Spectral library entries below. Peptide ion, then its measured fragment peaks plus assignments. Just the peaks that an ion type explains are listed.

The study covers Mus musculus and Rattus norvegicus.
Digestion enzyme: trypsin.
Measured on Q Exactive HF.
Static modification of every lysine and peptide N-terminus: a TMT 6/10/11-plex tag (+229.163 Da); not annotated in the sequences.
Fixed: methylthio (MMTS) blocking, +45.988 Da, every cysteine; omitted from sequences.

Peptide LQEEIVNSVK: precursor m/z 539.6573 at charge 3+
• 230.169(100.0) cleaved tag
• 315.258(20.0) a(1)
• 343.252(33.3) b(1)
• 376.273(83.8) y(1)
• 443.316(4.2) a(2)
• 471.311(35.9) b(2)
• 475.342(24.8) y(2)
• 562.373(31.1) y(3)
• 572.357(33.0) a(3)
• 600.351(68.2) b(3)
• 658.402(3.8) y(4)-H2O
• 659.390(3.9) y(4)-NH3
• 676.417(32.2) y(4)
• 701.400(20.5) a(4)
• 729.394(92.0) b(4)
• 814.488(4.5) a(5)
• 842.479(44.3) b(5)
• 941.546(10.9) b(6)
P(correct): 99%